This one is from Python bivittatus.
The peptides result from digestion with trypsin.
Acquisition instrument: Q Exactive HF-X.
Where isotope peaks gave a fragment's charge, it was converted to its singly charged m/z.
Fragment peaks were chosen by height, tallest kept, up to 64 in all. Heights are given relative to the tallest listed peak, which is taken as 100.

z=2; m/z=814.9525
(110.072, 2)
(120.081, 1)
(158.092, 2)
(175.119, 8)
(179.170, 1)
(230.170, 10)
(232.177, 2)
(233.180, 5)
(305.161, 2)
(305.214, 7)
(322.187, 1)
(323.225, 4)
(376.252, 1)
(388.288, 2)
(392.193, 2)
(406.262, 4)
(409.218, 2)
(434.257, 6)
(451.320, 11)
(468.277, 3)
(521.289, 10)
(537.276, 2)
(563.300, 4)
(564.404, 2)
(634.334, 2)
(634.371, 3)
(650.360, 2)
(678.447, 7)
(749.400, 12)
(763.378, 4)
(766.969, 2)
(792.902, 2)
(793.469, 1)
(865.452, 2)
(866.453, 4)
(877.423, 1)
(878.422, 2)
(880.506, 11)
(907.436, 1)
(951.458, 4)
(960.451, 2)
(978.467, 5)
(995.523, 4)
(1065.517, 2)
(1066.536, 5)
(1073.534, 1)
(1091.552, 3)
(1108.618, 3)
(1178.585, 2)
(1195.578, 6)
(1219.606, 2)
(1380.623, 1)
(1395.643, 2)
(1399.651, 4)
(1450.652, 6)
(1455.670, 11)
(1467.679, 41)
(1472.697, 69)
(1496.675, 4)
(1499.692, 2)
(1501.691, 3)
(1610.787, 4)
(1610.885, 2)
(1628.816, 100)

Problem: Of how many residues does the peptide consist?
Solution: Residues: 9.

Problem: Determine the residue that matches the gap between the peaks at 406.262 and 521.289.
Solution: The residue matching the gap of 115.027 is aspartate (D), residue mass 115.027.

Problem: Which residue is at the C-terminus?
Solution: It is lysine (K).

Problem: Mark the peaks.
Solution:
451.320: y1 +K[TMTpro]
564.404: y2 +L
678.447: y3 +N
793.469: y4 +D
880.506: y5 +S
1108.618: y7 +LN[Deamidated]
406.262: b1 +[TMTpro]-T
521.289: b2 +D
634.371: b3 +L
749.400: b4 +N[Deamidated]
951.458: b6 +SD
1178.585: b8 +NL
305.214: cleaved tag

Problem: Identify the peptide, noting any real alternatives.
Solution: [TMTpro]-TDLN[Deamidated]SDNLK[TMTpro]
Match confidence: 99%